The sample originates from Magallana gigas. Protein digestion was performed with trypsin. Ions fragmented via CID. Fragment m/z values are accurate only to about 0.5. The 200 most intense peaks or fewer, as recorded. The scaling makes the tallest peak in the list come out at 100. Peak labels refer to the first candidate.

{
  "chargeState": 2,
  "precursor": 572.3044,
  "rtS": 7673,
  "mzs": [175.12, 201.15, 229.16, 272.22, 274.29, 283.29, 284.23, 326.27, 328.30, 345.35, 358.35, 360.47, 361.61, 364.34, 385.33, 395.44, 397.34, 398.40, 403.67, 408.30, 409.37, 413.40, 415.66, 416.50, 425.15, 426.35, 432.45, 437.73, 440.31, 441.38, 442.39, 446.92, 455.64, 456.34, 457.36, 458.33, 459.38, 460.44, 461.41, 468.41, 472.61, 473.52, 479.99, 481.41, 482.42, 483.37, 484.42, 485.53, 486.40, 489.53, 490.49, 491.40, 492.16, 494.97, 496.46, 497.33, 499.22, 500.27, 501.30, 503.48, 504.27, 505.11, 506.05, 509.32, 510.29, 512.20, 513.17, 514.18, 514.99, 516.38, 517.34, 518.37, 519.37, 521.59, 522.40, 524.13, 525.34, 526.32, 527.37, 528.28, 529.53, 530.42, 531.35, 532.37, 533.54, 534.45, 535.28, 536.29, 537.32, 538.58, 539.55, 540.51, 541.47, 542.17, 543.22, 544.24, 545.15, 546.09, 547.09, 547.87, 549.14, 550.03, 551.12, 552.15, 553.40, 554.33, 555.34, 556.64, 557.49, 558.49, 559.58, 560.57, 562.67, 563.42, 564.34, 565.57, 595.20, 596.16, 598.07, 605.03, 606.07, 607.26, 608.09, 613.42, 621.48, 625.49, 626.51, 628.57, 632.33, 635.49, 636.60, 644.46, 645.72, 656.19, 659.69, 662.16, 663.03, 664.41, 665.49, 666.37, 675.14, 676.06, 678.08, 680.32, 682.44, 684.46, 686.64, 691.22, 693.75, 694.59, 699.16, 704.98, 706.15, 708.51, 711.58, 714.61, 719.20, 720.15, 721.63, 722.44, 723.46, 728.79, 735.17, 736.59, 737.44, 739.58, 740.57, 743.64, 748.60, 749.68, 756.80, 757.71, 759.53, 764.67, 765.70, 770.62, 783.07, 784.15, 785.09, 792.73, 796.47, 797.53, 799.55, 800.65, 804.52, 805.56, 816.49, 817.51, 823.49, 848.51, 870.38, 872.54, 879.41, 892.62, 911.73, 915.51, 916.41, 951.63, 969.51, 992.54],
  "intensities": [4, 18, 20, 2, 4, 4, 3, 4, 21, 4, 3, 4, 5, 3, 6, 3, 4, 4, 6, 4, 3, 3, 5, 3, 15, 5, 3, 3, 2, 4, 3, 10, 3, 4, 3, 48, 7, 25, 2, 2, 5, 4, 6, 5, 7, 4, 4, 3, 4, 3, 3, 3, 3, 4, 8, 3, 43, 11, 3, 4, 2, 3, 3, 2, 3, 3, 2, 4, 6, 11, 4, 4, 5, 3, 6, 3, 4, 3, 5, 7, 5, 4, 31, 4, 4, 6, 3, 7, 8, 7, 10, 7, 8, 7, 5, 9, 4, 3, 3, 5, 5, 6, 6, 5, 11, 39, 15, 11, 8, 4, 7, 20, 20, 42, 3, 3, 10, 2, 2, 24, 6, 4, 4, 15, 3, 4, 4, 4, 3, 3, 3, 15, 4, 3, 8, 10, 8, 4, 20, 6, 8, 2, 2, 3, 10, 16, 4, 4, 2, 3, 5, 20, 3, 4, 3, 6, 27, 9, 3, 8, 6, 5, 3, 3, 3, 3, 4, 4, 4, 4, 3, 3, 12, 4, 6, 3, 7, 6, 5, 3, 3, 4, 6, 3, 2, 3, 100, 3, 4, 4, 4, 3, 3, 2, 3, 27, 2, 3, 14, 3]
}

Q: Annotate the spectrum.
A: 201.15: a2 | 229.16: b2 | 274.29: y2 | 328.30: b3 | 345.35: y3 | 385.33: b4 | 458.33: y9^2 | 460.44: y4 | 461.41: y4 13C | 531.35: y5 | 532.37: y5 13C | 563.42: parent-H2O^2 | 613.42: b6 | 644.46: y6 | 684.46: b7 | 759.53: y7 | 816.49: y8 | 817.51: y8 13C | 915.51: y9 | 916.41: y9 13C | 969.51: b10

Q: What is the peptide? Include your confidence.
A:
  DLVGDLADAVR (0.99)

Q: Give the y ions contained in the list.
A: y2, y3, y4, y5, y6, y7, y8 and y9.

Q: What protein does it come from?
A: alpha-L-fucosidase (CGI_10013765, K1QFV3), residues 152 to 162 (shared; other genes: 2).

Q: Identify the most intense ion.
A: m/z 816.49 is identified as y8, representing the last 8 residues (GDLADAVR), charge 1+.